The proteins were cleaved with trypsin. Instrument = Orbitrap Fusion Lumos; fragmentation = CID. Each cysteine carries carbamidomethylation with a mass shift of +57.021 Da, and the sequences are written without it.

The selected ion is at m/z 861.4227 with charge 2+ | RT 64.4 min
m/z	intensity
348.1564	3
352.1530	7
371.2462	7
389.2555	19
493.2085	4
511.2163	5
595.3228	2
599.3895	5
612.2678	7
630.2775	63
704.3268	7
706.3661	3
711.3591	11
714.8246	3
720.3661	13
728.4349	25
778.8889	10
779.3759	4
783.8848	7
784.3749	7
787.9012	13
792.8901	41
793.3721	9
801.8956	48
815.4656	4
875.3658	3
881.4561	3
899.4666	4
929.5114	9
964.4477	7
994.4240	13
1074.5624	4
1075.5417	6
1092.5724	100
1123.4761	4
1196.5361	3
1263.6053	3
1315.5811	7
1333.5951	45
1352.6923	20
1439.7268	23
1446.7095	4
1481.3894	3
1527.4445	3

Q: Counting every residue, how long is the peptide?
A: The peptide has 14 residues.

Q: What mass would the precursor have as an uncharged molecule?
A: Neutral mass: 1720.831 Da; formula: (m/z − 1.00728) × 2.

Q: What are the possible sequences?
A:
  KFLPLESNYPYSYT	99%

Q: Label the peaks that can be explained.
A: 630.2775 (y5); 994.4240 (y8); 1333.5951 (y11); 389.2555 (b3); 599.3895 (b5); 728.4349 (b6); 815.4656 (b7); 929.5114 (b8); 1092.5724 (b9); 595.3228 (b10++); 1352.6923 (b11); 1439.7268 (b12); 720.3661 (b12++); 801.8956 (b13++); 352.1530 (y3-H2O); 612.2678 (y5-H2O); 1315.5811 (y11-H2O); 371.2462 (b3-H2O); 1074.5624 (b9-H2O); 1075.5417 (b9-NH3); 711.3591 (b12-H2O++); 792.8901 (b13-H2O++); 348.1564 (int PYS); 511.2163 (int YPYS); 704.3268 (int PLESNY)